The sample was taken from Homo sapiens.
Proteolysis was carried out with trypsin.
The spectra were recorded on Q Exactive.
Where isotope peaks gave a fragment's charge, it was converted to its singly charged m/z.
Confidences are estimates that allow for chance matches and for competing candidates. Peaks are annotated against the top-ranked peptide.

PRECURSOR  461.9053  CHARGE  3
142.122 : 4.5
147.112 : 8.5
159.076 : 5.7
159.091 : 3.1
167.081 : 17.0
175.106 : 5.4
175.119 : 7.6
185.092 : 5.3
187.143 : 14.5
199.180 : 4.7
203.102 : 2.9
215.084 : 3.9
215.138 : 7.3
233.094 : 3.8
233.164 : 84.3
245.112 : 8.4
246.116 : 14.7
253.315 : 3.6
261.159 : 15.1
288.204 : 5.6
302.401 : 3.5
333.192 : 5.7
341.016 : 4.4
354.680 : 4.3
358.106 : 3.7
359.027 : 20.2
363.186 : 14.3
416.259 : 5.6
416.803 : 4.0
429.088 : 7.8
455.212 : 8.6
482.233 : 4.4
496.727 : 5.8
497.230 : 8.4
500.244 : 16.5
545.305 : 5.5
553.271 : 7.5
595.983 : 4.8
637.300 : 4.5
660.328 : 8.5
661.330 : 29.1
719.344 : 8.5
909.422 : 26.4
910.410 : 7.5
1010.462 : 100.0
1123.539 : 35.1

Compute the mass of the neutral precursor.
(m/z − 1.00728) × 3 = 1382.694 Da.

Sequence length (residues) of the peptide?
The peptide is 12 residues long.

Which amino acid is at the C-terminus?
That is lysine (K).

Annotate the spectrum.
m/z 147.112: y1 +K
m/z 363.186: y3 +SE
m/z 500.244: y4 +H
m/z 637.300: y5 +H
m/z 909.422: y8 +GTN
m/z 455.212: y8^2
m/z 1010.462: y9 +T
m/z 1123.539: y10 +I
m/z 261.159: b2 +FI
m/z 482.233: y4-H2O
m/z 496.727: y9-H2O^2
m/z 553.271: y10-H2O^2
m/z 233.164: a2
m/z 159.076: internal TG
m/z 187.143: internal IT-CO
m/z 215.138: internal IT

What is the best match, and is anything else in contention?
FIITGTNHHSEK 0.99

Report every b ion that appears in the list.
b2.

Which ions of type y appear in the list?
y1, y3, y4, y5, y8, y9 and y10.

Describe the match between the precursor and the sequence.
The calculated m/z equals 461.9054; accordingly, the error equals -0.1 ppm.